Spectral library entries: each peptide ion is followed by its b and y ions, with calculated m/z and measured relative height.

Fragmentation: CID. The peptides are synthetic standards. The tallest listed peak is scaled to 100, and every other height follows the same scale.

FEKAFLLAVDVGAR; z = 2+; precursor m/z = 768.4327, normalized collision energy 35
  1388.790, 1 [y13]
  1361.746, 3 [b13]
  1290.709, 3 [b12]
  1259.747, 3 [y12]
  1233.688, 7 [b11]
  1134.619, 27 [b10]
  1131.652, 52 [y11]
  1060.615, 69 [y10]
  1019.592, 24 [b9]
  920.524, 28 [b8]
  913.547, 58 [y9]
  849.487, 47 [b7]
  800.462, 84 [y8]
  736.403, 51 [b6]
  694.898, 4 [y13^2]
  687.378, 100 [y7]
  681.377, 1 [b13^2]
  630.377, 67 [y12^2]
  623.319, 26 [b5]
  617.348, 15 [b11^2]
  616.341, 42 [y6]
  566.330, 1 [y11^2]
  530.811, 1 [y10^2]
  517.273, 34 [y5]
  510.300, 3 [b9^2]
  476.250, 29 [b4]
  457.277, 1 [y9^2]
  425.247, 1 [b7^2]
  405.213, 11 [b3]
  402.246, 47 [y4]
  344.193, 1 [y7^2]
  303.178, 7 [y3]
  277.118, 5 [b2]
  246.156, 1 [y2]

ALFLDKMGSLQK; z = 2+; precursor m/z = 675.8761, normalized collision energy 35
  1279.708, 1 [y11]
  1204.639, 9 [b11]
  1166.624, 12 [y10]
  1076.581, 4 [b10]
  1019.555, 22 [y9]
  963.497, 3 [b9]
  906.471, 42 [y8]
  876.465, 8 [b8]
  819.443, 14 [b7]
  791.444, 28 [y7]
  688.403, 3 [b6]
  663.349, 25 [y6]
  640.358, 10 [y11^2]
  602.823, 1 [b11^2]
  583.816, 100 [y10^2]
  560.308, 14 [b5]
  538.794, 1 [b10^2]
  532.309, 28 [y5]
  510.281, 15 [y9^2]
  482.252, 1 [b9^2]
  475.287, 7 [y4]
  453.739, 5 [y8^2]
  445.281, 3 [b4]
  410.225, 1 [b7^2]
  396.226, 2 [y7^2]
  388.255, 3 [y3]
  332.197, 18 [b3]
  332.178, 18 [y6^2]
  275.171, 3 [y2]

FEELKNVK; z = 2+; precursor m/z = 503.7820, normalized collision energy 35
  860.451, 30 [b7]
  859.488, 22 [y7]
  761.383, 12 [b6]
  730.446, 100 [y6]
  647.340, 8 [b5]
  601.403, 32 [y5]
  519.245, 12 [b4]
  488.319, 42 [y4]
  430.248, 26 [y7^2]
  406.161, 20 [b3]
  381.195, 4 [b6^2]
  365.727, 11 [y6^2]
  360.224, 16 [y3]
  324.174, 2 [b5^2]
  301.205, 87 [y5^2]
  277.118, 47 [b2]
  246.181, 10 [y2]
  147.113, 6 [y1]

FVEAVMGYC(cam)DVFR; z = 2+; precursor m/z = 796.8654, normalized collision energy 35
  1445.655, 4 [y12]
  1418.612, 5 [b12]
  1346.587, 7 [y11]
  1271.543, 11 [b11]
  1217.544, 12 [y10]
  1172.475, 4 [b10]
  1146.507, 17 [y9]
  1057.448, 7 [b9]
  1047.439, 90 [y8]
  916.398, 100 [y7]
  897.417, 18 [b8]
  859.377, 29 [y6]
  734.354, 14 [b7]
  723.331, 3 [y12^2]
  696.313, 28 [y5]
  677.333, 41 [b6]
  673.797, 16 [y11^2]
  609.276, 1 [y10^2]
  573.757, 3 [y9^2]
  546.292, 30 [b5]
  536.283, 11 [y4]
  524.223, 2 [y8^2]
  458.703, 1 [y7^2]
  447.224, 19 [b4]
  430.192, 1 [y6^2]
  421.256, 3 [y3]
  376.187, 4 [b3]
  322.187, 9 [y2]
  247.144, 4 [b2]

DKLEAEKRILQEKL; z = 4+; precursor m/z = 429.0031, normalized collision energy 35
  1196.700, 1 [b10]
  970.532, 1 [b8]
  899.567, 1 [y7]
  814.430, 1 [b7]
  743.466, 1 [y6]
  735.438, 1 [y12^2]
  727.404, 17 [b12^2]
  686.336, 2 [b6]
  678.896, 16 [y11^2]
  662.883, 4 [b11^2]
  630.382, 1 [y5]
  614.375, 14 [y10^2]
  598.854, 2 [b10^2]
  578.856, 5 [y9^2]
  542.311, 2 [b9^2]
  517.298, 2 [y4]
  514.335, 13 [y8^2]
  490.628, 100 [y12^3]
  486.256, 10 [b4]
  485.769, 9 [b8^2]
  485.272, 9 [b12^3]
  452.933, 7 [y11^3]
  450.287, 4 [y7^2]
  442.258, 1 [b11^3]
  409.919, 67 [y10^3]
  399.571, 1 [b10^3]
  389.239, 4 [y3]
  386.240, 3 [y9^3]
  372.237, 3 [y6^2]
  361.877, 2 [b9^3]
  357.213, 3 [b3]
  343.671, 10 [b6^2]
  343.226, 10 [y8^3]
  324.182, 1 [b8^3]
  300.527, 2 [y7^3]
  279.150, 1 [b5^2]
  272.148, 1 [b7^3]
  260.197, 2 [y2]
  259.153, 1 [y4^2]
  244.129, 4 [b2]
  195.123, 1 [y3^2]
  132.102, 3 [y1]

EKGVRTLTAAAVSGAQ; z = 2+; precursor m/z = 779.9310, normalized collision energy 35
  1412.786, 11 [b15]
  1341.749, 5 [b14]
  1301.717, 9 [y14]
  1284.727, 12 [b13]
  1244.696, 1 [y13]
  1197.695, 76 [b12]
  1145.627, 4 [y12]
  1098.627, 42 [b11]
  1027.589, 30 [b10]
  989.526, 2 [y11]
  956.552, 19 [b9]
  888.479, 1 [y10]
  885.515, 7 [b8]
  784.468, 3 [b7]
  715.410, 15 [y15^2]
  706.896, 100 [b15^2]
  674.347, 6 [y8]
  671.383, 25 [b6]
  671.378, 25 [b14^2]
  651.362, 1 [y14^2]
  642.867, 17 [b13^2]
  622.852, 1 [y13^2]
  603.310, 11 [y7]
  599.351, 13 [b12^2]
  573.317, 1 [y12^2]
  570.336, 4 [b5]
  549.817, 7 [b11^2]
  532.273, 12 [y6]
  514.298, 3 [b10^2]
  478.780, 1 [b9^2]
  461.235, 13 [y5]
  443.261, 1 [b8^2]
  414.235, 2 [b4]
  362.167, 26 [y4]
  315.166, 3 [b3]
  275.135, 4 [y3]
  258.145, 2 [b2]
  218.114, 1 [y2]

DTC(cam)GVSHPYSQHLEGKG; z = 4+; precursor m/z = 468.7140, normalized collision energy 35
  1115.548, 1 [y10]
  1104.442, 1 [b10]
  1018.495, 1 [y9]
  855.432, 1 [y8]
  828.383, 1 [y15^2]
  768.400, 1 [y7]
  757.293, 1 [b7]
  748.368, 1 [y14^2]
  719.857, 1 [y13^2]
  670.323, 1 [y12^2]
  640.341, 1 [y6]
  626.807, 1 [y11^2]
  620.234, 1 [b6]
  616.754, 1 [b11^2]
  599.606, 1 [b16^3]
  586.274, 1 [y16^3]
  558.278, 8 [y10^2]
  556.907, 1 [b15^3]
  552.724, 100 [b10^2]
  533.202, 1 [b5]
  509.751, 1 [y9^2]
  503.282, 1 [y5]
  499.248, 70 [y14^3]
  480.241, 4 [y13^3]
  457.191, 2 [b12^3]
  447.218, 21 [y12^3]
  434.134, 1 [b4]
  428.220, 1 [y8^2]
  427.677, 1 [b8^2]
  418.207, 2 [y11^3]
  390.198, 2 [y4]
  384.704, 1 [y7^2]
  379.150, 1 [b7^2]
  377.113, 2 [b3]
  372.521, 10 [y10^3]
  340.170, 1 [y9^3]
  320.674, 1 [y6^2]
  261.156, 1 [y3]
  256.805, 1 [y7^3]
  252.145, 1 [y5^2]
  217.082, 6 [b2]
  214.119, 1 [y6^3]
  204.134, 1 [y2]

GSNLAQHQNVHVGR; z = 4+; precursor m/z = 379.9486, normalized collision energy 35
  946.497, 1 [y8]
  836.401, 1 [b8]
  809.438, 1 [y7]
  681.379, 1 [y6]
  671.834, 1 [b13^2]
  643.323, 1 [b12^2]
  629.842, 1 [y11^2]
  593.789, 1 [b11^2]
  573.300, 1 [y10^2]
  571.283, 1 [b6]
  567.336, 1 [y5]
  537.781, 1 [y9^2]
  525.260, 1 [b10^2]
  487.255, 1 [y13^3]
  475.726, 2 [b9^2]
  473.752, 7 [y8^2]
  468.268, 2 [y4]
  458.245, 100 [y12^3]
  448.225, 1 [b13^3]
  443.225, 1 [b5]
  429.218, 1 [b12^3]
  420.230, 21 [y11^3]
  405.222, 1 [y7^2]
  382.536, 1 [y10^3]
  372.188, 2 [b4]
  358.857, 5 [y9^3]
  341.193, 1 [y6^2]
  331.209, 4 [y3]
  316.170, 4 [y8^3]
  284.172, 1 [y5^2]
  259.104, 1 [b3]
  234.638, 1 [y4^2]
  232.140, 1 [y2]
  189.784, 1 [y5^3]
  175.119, 1 [y1]
  166.108, 1 [y3^2]
  145.061, 5 [b2]

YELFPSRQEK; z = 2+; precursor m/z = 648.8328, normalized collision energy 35
  1150.553, 7 [b9]
  1133.595, 1 [y9]
  1021.510, 2 [b8]
  1004.552, 13 [y8]
  893.452, 3 [b7]
  891.468, 24 [y7]
  744.400, 100 [y6]
  737.350, 1 [b6]
  650.318, 1 [b5]
  575.780, 1 [b9^2]
  567.301, 7 [y9^2]
  560.315, 2 [y4]
  553.266, 5 [b4]
  511.259, 1 [b8^2]
  502.780, 32 [y8^2]
  446.238, 9 [y7^2]
  406.197, 28 [b3]
  404.214, 1 [y3]
  372.704, 13 [y6^2]
  324.177, 1 [y5^2]
  293.113, 37 [b2]
  276.155, 1 [y2]

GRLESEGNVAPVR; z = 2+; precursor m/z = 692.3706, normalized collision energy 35
  1209.622, 54 [b12]
  1170.611, 41 [y11]
  1110.554, 3 [b11]
  1057.527, 32 [y10]
  1013.501, 100 [b10]
  942.464, 35 [b9]
  928.485, 100 [y9]
  843.396, 19 [b8]
  841.453, 22 [y8]
  729.353, 7 [b7]
  712.410, 99 [y7]
  672.331, 56 [b6]
  663.860, 21 [y12^2]
  655.389, 19 [y6]
  605.315, 5 [b12^2]
  543.289, 8 [b5]
  541.346, 22 [y5]
  529.267, 2 [y10^2]
  507.254, 3 [b10^2]
  471.736, 6 [b9^2]
  456.257, 47 [b4]
  442.277, 45 [y4]
  422.201, 5 [b8^2]
  421.230, 4 [y8^2]
  371.240, 37 [y3]
  365.180, 2 [b7^2]
  356.709, 2 [y7^2]
  328.198, 3 [y6^2]
  327.214, 5 [b3]
  274.187, 2 [y2]
  214.130, 8 [b2]